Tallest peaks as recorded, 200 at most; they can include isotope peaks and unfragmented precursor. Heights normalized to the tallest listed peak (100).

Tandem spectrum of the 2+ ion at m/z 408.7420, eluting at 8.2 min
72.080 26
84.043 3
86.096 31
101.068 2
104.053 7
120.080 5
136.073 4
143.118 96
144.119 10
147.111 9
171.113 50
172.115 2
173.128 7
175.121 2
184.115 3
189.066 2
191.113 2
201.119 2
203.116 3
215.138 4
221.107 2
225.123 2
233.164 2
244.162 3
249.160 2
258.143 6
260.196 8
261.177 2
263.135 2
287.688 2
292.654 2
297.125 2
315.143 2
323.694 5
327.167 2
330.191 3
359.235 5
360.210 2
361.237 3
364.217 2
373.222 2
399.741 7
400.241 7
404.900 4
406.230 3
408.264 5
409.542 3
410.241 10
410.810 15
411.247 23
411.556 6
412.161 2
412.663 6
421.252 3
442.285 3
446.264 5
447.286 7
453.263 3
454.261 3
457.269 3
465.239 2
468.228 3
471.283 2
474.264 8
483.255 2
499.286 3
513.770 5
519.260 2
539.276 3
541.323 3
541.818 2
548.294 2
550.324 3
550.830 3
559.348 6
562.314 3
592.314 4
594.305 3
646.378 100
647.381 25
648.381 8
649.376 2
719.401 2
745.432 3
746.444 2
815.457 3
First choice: AVSIADLK
Estimated confidence: fairly high
Other contenders: none
PTMs: none
Precursor mass error: -7.1 ppm
Matched intensity: 61%
Source protein: Choline / betaine / carnitine ABC transporter-substrate binding protein BetX (betX, Q88M34)
Protein positions: 126-133
Protein's organism: Pseudomonas putida
Observed mass: 815.469 Da
Residues the ladder does not order: A5-D6
Identified fragments:
m/z 147.111: y1
m/z 260.196: y2
m/z 446.264: y4
m/z 559.348: y5
m/z 646.378: y6
m/z 323.694: y6++
m/z 745.432: y7
m/z 373.222: y7++
m/z 171.113: b2
m/z 258.143: b3
m/z 541.323: y5-H2O
m/z 364.217: y7-H2O++
m/z 539.276: b6-H2O
m/z 143.118: a2
m/z 399.741: precursor-H2O++
m/z 72.080: imm V
m/z 86.096: imm L/I
m/z 172.115: b2 isotope
m/z 400.241: precursor-H2O++ isotope
m/z 647.381: y6 isotope
m/z 648.381: y6 2nd isotope

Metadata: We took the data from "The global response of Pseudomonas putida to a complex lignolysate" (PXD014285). Taxonomy: Pseudomonas putida KT2440. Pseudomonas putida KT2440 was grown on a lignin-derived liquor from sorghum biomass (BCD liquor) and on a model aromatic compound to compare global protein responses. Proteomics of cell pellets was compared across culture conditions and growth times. The sample: strain: KT2440; material: cell pellet; time: 10 hours. Digestion enzyme: trypsin. The measurements were made on 6550 iFunnel Q-TOF LC/MS.